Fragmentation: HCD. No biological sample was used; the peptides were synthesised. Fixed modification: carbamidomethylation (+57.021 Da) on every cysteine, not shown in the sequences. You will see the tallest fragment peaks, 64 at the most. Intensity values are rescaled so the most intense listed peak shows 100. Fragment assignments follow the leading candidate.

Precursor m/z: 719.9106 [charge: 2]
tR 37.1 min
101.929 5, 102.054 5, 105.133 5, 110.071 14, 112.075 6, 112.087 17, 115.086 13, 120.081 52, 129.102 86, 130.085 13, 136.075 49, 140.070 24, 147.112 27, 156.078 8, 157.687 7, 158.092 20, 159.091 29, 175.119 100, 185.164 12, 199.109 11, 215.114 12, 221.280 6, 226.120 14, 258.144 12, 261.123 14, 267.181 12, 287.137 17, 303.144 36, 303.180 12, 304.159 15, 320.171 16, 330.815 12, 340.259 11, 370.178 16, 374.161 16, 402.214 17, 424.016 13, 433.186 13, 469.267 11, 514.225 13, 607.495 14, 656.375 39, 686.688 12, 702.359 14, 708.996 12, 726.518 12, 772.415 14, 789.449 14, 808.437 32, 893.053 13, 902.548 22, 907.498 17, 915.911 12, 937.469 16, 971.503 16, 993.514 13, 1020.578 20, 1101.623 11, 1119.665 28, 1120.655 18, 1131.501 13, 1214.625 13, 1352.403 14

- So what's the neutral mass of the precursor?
  1437.807 Da = 2 × (m/z − 1.00728).

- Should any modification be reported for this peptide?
  Negative.

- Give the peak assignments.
  175.12	y1+
136.08	imm. Y
303.14	b2-NH3+
808.44	y8+
1119.67	y11+
902.55	b8+
1020.58	y10+
158.09	y1-NH3+
907.50	y9+
112.09	imm. R-NH3
402.21	b3-NH3+
320.17	b2+
789.45	b7+
303.18	y3+
258.14	internal VSA
215.11	y2-NH3+
1101.62	y11-H2O+

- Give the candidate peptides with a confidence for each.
  YRVLVSAIYAAGR
Conf.: 0.99

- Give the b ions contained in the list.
  b2, b7 and b8.

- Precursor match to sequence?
  By calculation the m/z is 719.9119, which means an error of -1.8 ppm.

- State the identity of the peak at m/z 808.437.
  The identity of the m/z 808.437 peak is y8+: the last 8 residues (SAIYAAGR), charge 1+.